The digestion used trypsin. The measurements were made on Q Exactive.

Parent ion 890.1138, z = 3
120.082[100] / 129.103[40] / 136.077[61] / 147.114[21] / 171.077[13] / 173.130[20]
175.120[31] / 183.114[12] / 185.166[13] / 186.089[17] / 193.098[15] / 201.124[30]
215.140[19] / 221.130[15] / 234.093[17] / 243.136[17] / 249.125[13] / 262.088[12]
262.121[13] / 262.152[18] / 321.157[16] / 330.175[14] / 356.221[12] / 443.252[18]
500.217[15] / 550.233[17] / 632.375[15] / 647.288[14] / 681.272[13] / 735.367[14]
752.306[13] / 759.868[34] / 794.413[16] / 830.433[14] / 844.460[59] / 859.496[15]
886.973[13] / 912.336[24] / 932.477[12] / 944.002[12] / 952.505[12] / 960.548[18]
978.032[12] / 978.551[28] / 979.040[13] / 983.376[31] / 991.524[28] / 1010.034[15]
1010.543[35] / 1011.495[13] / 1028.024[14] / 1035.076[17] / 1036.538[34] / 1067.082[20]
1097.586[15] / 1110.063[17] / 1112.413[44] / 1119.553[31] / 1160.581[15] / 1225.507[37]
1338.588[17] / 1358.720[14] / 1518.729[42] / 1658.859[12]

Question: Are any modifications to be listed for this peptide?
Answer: No reportable modification.

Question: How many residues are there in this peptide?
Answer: The peptide is 25 residues long.

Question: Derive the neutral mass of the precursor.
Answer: The calculation (m/z − 1.00728) × 3 returns 2667.320 Da.

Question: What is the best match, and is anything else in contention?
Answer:
  GAGYTFGQDIATQFNHTNGLSLISR, 98%

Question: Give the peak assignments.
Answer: 120.082 [imm F], 136.077 [imm Y], 175.120 [y1], 186.089 [b3], 262.152 [y2], 735.367 [y13-NH3²⁺], 794.413 [y14²⁺], 859.496 [y8], 944.002 [y17²⁺], 960.548 [y9], 1028.024 [y19-NH3²⁺], 1036.538 [y19²⁺], 1097.586 [y10], 1110.063 [y20²⁺], 1160.581 [y21²⁺], 1358.720 [y12], 1658.859 [y15]